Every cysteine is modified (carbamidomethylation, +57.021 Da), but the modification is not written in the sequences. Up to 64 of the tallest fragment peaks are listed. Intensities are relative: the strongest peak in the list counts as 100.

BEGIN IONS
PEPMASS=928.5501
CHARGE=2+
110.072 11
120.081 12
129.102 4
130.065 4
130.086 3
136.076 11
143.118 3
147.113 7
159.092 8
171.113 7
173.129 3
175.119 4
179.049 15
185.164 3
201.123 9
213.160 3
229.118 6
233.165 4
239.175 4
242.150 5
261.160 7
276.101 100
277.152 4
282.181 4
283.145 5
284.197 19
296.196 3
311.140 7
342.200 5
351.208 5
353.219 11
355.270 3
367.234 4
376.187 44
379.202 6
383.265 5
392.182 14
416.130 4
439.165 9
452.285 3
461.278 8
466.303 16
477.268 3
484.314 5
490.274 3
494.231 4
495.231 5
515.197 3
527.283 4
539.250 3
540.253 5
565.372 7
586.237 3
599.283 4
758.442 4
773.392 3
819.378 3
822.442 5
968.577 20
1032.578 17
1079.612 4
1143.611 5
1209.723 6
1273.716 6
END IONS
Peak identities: 968.577 -> y9-CH4SO | 284.197 -> b3 | 1032.578 -> y9 | 466.303 -> b5-H2O | 171.113 -> b2 | 147.113 -> y1 | 565.372 -> b6-H2O | 1209.723 -> y11-CH4SO | 1273.716 -> y11 | 1143.611 -> y10-NH3 | 822.442 -> y7 | 484.314 -> b5 | 383.265 -> b4 | 129.102 -> y1-H2O | 758.442 -> y7-CH4SO | 130.086 -> y1-NH3 | 355.270 -> a4 | 143.118 -> a2
Interpretation: GLLVTVIQPITSQM[Oxidation]VIK [almost certain, 99%]
Modified residues: oxidation on M14
Elemental formula: C84H150N20O24S
Mass error: +0.2 ppm
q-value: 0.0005
Observed mass: 1855.086 Da
Residues the ladder does not order: G1-L2, I7-Q8, P9-I10, T11-I16

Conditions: The study covers Spodoptera frugiperda and Trichoplusia ni. The sample: strain: Sf21; material: cells; extract: tryptic peptides, high pH reversed-phase prefractionated; method: MaxQuant Andromeda peak list, HCD FTMS. Cleavage enzyme: trypsin. Fragment peaks have been charge-reduced to 1+ wherever their charge could be determined.